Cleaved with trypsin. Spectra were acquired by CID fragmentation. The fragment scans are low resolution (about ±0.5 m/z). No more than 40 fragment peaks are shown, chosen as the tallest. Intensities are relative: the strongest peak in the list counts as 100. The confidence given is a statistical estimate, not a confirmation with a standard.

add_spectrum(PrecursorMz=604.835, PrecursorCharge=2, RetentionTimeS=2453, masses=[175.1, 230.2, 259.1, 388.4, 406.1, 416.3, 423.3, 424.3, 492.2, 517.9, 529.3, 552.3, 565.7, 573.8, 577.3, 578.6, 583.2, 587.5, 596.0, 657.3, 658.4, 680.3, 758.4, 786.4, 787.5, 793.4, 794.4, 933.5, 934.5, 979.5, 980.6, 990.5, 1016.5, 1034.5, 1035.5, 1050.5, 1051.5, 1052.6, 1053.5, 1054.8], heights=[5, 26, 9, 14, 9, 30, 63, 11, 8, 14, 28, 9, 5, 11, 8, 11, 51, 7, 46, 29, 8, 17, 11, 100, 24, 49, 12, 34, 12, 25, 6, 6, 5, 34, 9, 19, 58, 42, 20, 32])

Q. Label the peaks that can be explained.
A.
- y1, 175.1
- y3, 423.3
- y4, 552.3
- y5, 680.3
- y6, 793.4
- b1, 416.3
- b2, 529.3
- b3, 657.3
- b4, 786.4
- b5, 933.5
- b6, 1034.5
- y2-NH3, 259.1
- y3-NH3, 406.1
- b6-H2O, 1016.5
- a4, 758.4
- y6-H2O^2+ or a1, 388.4
- precursor-H2O^2+, 596.0
- y3 M+1, 424.3
- b3 M+1, 658.4
- b4 M+1, 787.5
- y6 M+1, 794.4
- b5 M+1, 934.5
- b6 M+1, 1035.5

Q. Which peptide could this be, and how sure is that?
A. [+229.1629]-WLQEFTR
Estimated confidence: high, 99%

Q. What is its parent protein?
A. Piezo-type mechanosensitive ion channel component 1 (PIEZO1, Q92508), residues 1528 to 1534.